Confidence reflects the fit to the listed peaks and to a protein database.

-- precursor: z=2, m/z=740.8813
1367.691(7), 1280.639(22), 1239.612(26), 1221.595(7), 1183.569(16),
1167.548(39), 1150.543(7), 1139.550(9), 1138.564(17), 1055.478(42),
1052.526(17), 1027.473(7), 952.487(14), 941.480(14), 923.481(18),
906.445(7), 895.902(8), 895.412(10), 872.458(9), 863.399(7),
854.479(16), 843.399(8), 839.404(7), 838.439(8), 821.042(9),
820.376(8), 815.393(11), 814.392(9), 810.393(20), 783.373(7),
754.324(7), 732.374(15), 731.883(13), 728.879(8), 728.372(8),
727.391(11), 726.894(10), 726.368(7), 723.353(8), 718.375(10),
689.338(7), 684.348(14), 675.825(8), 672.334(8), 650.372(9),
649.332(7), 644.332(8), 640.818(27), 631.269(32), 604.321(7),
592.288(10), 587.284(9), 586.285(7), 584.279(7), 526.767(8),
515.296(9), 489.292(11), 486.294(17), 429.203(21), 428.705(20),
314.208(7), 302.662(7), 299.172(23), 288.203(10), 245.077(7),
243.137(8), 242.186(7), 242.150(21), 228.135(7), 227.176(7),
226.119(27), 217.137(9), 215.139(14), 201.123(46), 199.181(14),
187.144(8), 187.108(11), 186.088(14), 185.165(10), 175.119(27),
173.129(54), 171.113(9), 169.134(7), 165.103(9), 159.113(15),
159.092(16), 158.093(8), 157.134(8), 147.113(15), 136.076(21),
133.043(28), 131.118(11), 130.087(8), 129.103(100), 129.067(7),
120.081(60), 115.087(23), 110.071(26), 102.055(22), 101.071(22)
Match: IQTWNSQHPELK
Reliability: high
Not ruled out: nothing close
Mods: none | Monoisotopic mass: 1479.7470 Da | Error: +0.7 ppm | Matched intensity: 25% | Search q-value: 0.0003 | Precursor neutral mass: 1479.748 Da | Peptide ends: one end was not made by the enzyme | Residues whose order the peaks leave open: S6-H8, P9-L11
Ions assigned:
101.071 → immonium Q
102.055 → immonium E
110.071 → immonium H
129.103 → y1-18
130.087 → y1-17
147.113 → y1
159.092 → immonium W
242.150 → b2
242.186 → y2-18
486.294 → y4
675.825 → y11-17^2+
684.348 → y11^2+
731.883 → parent-18^2+
732.374 → parent-17^2+
838.439 → y7
952.487 → y8
1138.564 → y9
1221.595 → y10-18
1239.612 → y10
Probable second peptide in the scan: SLLDELC[Carbamidomethyl]NFNKK (2+, m/z 740.88): b2 201.123, b3 314.208, y6 810.393, y7 923.481, y8 1052.526, y9 1167.548, y10 1280.639

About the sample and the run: The sample: material: tempeh; extract: SDS lysate, S-Trap tryptic peptides. Enzyme: trypsin. The measurements used Orbitrap Exploris 480 as the mass spectrometer and HCD for fragmentation.